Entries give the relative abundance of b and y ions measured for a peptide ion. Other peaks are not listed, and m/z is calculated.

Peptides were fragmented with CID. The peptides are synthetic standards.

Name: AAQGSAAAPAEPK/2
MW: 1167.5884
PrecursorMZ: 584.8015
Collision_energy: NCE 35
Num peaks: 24
244.166 26 y2
271.140 4 b3
328.162 7 b4
342.190 2 y7++
373.208 3 y3
415.194 9 b5
421.224 2 y9++
444.245 3 y4
486.231 27 b6
513.764 65 y11++
541.298 100 y5
549.283 18 y12++
557.268 34 b7
612.335 57 y6
628.305 56 b8
683.372 78 y7
725.358 4 b9
754.409 36 y8
796.395 6 b10
841.441 18 y9
898.463 34 y10
925.437 46 b11
1022.490 3 b12
1026.521 1 y11

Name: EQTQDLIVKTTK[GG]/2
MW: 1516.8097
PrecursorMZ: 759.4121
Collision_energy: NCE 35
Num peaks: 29
258.108 9 b2
261.156 22 y1
359.156 2 b3
362.203 13 y2
458.795 3 y7++
463.251 20 y3
487.215 1 b4
516.308 2 y8++
528.290 4 b9++
578.814 4 b10++
580.338 10 y9++
591.346 85 y4
602.242 16 b5
629.338 16 b11++
630.862 19 y10++
690.414 100 y5
694.891 33 y11++
715.326 44 b6
803.499 67 y6
828.410 13 b7
916.583 29 y7
927.478 18 b8
1031.609 23 y8
1055.573 2 b9
1156.621 12 b10
1159.668 9 y9
1257.668 18 b11
1260.716 11 y10
1388.774 1 y11

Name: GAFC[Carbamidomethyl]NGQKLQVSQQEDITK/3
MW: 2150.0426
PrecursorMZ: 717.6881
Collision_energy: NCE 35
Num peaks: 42
248.160 11 y2
276.134 7 b3
361.245 7 y3
367.190 1 y6++
431.219 6 y7++
432.195 3 b8++
436.165 15 b4
474.735 25 y8++
476.271 18 y4
488.737 14 b9++
524.269 13 y9++
550.208 1 b5
552.766 30 b10++
588.299 43 y10++
602.301 41 b11++
605.314 27 y5
607.229 4 b6
644.841 31 y11++
645.817 22 b12++
708.888 15 y12++
709.846 3 b13++
733.373 33 y6
735.288 5 b7
773.875 8 b14++
801.428 2 y14++
838.396 14 b15++
858.450 42 y15++
861.431 25 y7
863.383 30 b8
895.910 6 b16++
938.465 54 y16++
948.463 100 y8
952.452 24 b17++
976.467 26 b9
1002.976 19 b18++
1011.999 18 y17++
1047.532 39 y9
1104.526 13 b10
1175.590 10 y10
1203.594 9 b11
1288.674 3 y11
1290.626 2 b12

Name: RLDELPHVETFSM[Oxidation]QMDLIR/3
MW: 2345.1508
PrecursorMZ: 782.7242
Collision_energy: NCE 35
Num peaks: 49
258.661 2 y4++
270.192 6 b2
288.203 12 y2
314.177 4 b5++
324.181 8 y5++
385.219 24 b3
388.210 6 y6++
401.287 18 y3
431.233 100 b7++
461.728 10 y7++
480.767 50 b8++
505.244 8 y8++
514.262 34 b4
516.314 32 y4
545.288 98 b9++
578.778 16 y9++
595.812 36 b10++
627.346 64 b5
629.302 22 y10++
647.354 24 y5
669.346 58 b11++
693.823 28 y11++
712.862 36 b12++
724.399 32 b6
743.357 28 y12++
775.413 26 y6
786.380 2 b13++
811.887 6 y13++
850.409 20 b14++
860.413 42 y14++
861.458 52 b7
915.929 8 b15++
916.955 26 y15++
922.448 22 y7
960.526 16 b8
973.443 34 b16++
981.477 6 y16++
1009.481 66 y8
1029.985 34 b17++
1038.990 16 y17++
1086.527 38 b18++
1089.569 6 b9
1095.532 14 y18++
1156.549 38 y9
1190.616 8 b10
1257.597 32 y10
1337.685 4 b11
1386.639 28 y11
1485.708 2 y12

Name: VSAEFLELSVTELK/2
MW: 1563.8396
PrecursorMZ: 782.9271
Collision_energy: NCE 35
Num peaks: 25
260.197 9 y2
387.187 7 b4
389.239 12 y3
490.287 86 y4
516.303 5 y9++
534.256 13 b5
589.356 93 y5
647.340 24 b6
654.358 2 y11++
676.388 100 y6
689.877 10 y12++
733.393 3 y13++
789.472 37 y7
889.467 42 b8
918.514 94 y8
976.499 50 b9
1031.598 62 y9
1075.567 45 b10
1176.615 14 b11
1178.667 44 y10
1305.657 9 b12
1307.709 9 y11
1378.746 6 y12
1418.741 15 b13
1465.778 1 y13

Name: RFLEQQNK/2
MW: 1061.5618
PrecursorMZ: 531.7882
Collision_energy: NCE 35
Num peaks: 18
259.140 2 y4++
261.156 25 y2
273.655 1 b4++
304.177 5 b2
337.685 6 b5++
389.214 14 y3
401.714 5 b6++
417.261 44 b3
453.738 6 y7++
458.735 5 b7++
517.273 25 y4
546.303 100 b4
646.315 8 y5
674.362 58 b5
759.400 5 y6
802.421 68 b6
906.468 8 y7
916.464 40 b7

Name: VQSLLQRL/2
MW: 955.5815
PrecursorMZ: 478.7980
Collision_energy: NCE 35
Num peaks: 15
228.134 33 b2
288.203 10 y2
315.166 7 b3
365.235 3 y6++
413.251 36 b7++
416.262 16 y3
428.250 6 b4
429.264 11 y7++
529.346 20 y4
541.334 5 b5
642.430 13 y5
669.393 3 b6
729.462 100 y6
825.494 4 b7
857.520 2 y7